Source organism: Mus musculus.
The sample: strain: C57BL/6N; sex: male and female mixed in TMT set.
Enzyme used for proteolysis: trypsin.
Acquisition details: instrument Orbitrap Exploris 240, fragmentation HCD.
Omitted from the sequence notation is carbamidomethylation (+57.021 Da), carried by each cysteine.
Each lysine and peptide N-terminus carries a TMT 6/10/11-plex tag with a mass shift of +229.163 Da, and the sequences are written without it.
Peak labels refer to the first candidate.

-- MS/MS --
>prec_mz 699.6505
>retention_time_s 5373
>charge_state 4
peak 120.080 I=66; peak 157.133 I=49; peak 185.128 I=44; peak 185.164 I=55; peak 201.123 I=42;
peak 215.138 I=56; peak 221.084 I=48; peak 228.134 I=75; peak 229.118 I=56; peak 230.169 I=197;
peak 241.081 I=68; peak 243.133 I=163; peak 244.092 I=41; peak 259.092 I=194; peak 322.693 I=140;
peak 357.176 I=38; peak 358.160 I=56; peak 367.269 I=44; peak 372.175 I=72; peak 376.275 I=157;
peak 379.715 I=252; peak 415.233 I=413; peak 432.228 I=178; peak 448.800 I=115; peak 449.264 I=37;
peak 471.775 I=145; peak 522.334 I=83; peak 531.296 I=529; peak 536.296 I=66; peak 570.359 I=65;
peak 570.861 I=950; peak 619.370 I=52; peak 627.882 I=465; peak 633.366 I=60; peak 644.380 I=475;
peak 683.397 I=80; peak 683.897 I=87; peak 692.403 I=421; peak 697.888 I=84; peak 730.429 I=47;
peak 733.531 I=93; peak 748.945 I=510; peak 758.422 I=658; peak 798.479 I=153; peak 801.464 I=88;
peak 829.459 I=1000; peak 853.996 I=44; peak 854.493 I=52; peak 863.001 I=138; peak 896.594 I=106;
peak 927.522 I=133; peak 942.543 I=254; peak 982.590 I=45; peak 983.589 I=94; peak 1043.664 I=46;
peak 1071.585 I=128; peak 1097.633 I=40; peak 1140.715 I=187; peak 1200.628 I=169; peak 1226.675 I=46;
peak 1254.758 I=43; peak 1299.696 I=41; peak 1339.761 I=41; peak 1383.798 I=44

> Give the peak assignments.
| m/z | ion |
|---|---|
| 376.275 | y1 +K |
| 733.531 | y2 +K |
| 367.269 | y2(2+) |
| 896.594 | y3 +Y |
| 448.800 | y3(2+) |
| 1043.664 | y4 +F |
| 522.334 | y4(2+) |
| 1140.715 | y5 +P |
| 570.861 | y5(2+) |
| 1254.758 | y6 +N |
| 627.882 | y6(2+) |
| 1383.798 | y7 +E |
| 692.403 | y7(2+) |
| 748.945 | y8(2+) +I |
| 798.479 | y9(2+) +V |
| 863.001 | y10(2+) +E |
| 927.522 | y11(2+) +E |
| 432.228 | b2 +SD |
| 531.296 | b3 +V |
| 644.380 | b4 +L |
| 758.422 | b5 +N |
| 829.459 | b6 +A |
| 942.543 | b7 +L |
| 1071.585 | b8 +E |
| 1200.628 | b9 +E |
| 1299.696 | b10 +V |
| 619.370 | y6-NH3(2+) |
| 683.397 | y7-H2O(2+) |
| 683.897 | y7-NH3(2+) |
| 853.996 | y10-H2O(2+) |
| 854.493 | y10-NH3(2+) |
| 730.429 | a5 |
| 801.464 | a6 |
| 157.133 | AL-CO internal |
| 185.128 | AL internal |
| 201.123 | EV-CO internal |
| 215.138 | LE-CO internal |
| 228.134 | LN internal |
| 229.118 | EV internal |
| 241.081 | EE-H2O internal |
| 243.133 | LE internal |
| 244.092 | EN internal |
| 259.092 | EE internal |
| 357.176 | IEN internal |
| 358.160 | EEV internal |
| 372.175 | LEE internal |
| 120.080 | immonium F |
| 230.169 | intact tag |

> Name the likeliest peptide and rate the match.
SDVLNALEEVIENPFYKK
How sure: 0.99
Lower-ranked matches: none

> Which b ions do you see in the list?
b2, b3, b4, b5, b6, b7, b8, b9 and b10.